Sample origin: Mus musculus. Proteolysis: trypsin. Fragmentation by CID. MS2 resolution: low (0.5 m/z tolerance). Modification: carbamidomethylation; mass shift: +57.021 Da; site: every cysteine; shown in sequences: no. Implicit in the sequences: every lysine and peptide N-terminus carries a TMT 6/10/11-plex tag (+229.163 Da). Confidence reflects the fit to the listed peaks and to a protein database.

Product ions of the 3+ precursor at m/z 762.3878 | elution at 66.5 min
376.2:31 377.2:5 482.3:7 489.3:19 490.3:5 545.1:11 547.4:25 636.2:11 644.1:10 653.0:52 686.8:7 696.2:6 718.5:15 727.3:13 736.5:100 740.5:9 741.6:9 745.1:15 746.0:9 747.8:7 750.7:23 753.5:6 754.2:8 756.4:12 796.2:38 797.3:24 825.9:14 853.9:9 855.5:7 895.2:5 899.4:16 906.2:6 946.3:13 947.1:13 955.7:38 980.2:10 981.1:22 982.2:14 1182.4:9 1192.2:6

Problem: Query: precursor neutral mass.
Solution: Evaluating 3 × (m/z − 1.00728) gives 2284.142 Da.

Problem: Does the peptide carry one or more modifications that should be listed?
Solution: No, there is none to report.

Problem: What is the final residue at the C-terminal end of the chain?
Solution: The residue is lysine (K).

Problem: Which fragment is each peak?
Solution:
- 376.2: y1
- 489.3: y2
- 636.2: y3
- 796.2: y4
- 895.2: y5
- 547.4: y7^2
- 653.0: y9^2
- 981.1: b7
- 1192.2: b9
- 745.1: b12^2
- 899.4: b14^2
- 955.7: b15^2
- 686.8: b11-H2O^2
- 736.5: b12-H2O^2
- 946.3: b15-H2O^2
- 756.4: precursor-H2O^3
- 377.2: y1 M+1
- 490.3: y2 M+1
- 797.3: y4 M+1
- 982.2: b7 M+1

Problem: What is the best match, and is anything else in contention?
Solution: VGSCCTSPNPTVCFLK (0.99)

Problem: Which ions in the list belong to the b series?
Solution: b7, b9, b12, b14 and b15.